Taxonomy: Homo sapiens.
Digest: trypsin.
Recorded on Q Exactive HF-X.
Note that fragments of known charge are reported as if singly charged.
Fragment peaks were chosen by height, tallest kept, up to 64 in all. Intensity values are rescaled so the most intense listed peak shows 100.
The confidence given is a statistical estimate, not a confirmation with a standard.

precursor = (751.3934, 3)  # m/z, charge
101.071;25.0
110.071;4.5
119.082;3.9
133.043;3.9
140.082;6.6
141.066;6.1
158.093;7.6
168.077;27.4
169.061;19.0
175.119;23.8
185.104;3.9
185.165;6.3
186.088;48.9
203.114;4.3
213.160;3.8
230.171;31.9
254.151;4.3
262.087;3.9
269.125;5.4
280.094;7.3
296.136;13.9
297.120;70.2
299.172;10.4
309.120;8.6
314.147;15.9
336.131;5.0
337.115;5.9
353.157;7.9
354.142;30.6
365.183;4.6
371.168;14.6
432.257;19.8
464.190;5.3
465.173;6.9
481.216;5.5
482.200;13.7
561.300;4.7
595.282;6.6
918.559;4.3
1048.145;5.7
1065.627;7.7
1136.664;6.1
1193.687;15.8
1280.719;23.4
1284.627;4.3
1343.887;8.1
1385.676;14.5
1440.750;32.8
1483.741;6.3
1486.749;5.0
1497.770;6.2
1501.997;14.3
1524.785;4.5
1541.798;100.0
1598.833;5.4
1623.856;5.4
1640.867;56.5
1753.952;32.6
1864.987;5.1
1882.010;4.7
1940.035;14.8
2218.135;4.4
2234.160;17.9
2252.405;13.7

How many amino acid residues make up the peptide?
It has 19 residues.

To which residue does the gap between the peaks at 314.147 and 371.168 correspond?
The interval measures 57.021 and matches glycine (G), residue mass 57.021.

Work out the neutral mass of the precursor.
It comes to 2251.158 Da, via (m/z − 1.00728) × 3.

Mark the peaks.
175.12: y1
432.26: y4
561.30: y5
918.56: y6
1065.63: y7
1136.66: y8
1193.69: y9
1280.72: y10
1440.75: y11
1541.80: y12
1640.87: y13
1753.95: y14
1882.01: y15
186.09: b2
314.15: b3
371.17: b4
1524.79: y12-NH3
1864.99: y15-NH3
168.08: b2-H2O
169.06: b2-NH3
296.14: b3-H2O
297.12: b3-NH3
353.16: b4-H2O
354.14: b4-NH3
481.22: b5-H2O
482.20: b5-NH3
595.28: b6-NH3
101.07: a1
158.09: a2
185.17: LV-CO internal
213.16: LV internal
262.09: TC[+57.0215] internal
299.17: GQL internal
133.04: imm C(cam)
230.17: intact tag

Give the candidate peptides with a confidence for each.
QGQGQLVTC[+57.0215]SGAFK[+229.1629]EGSLR - confident, 99%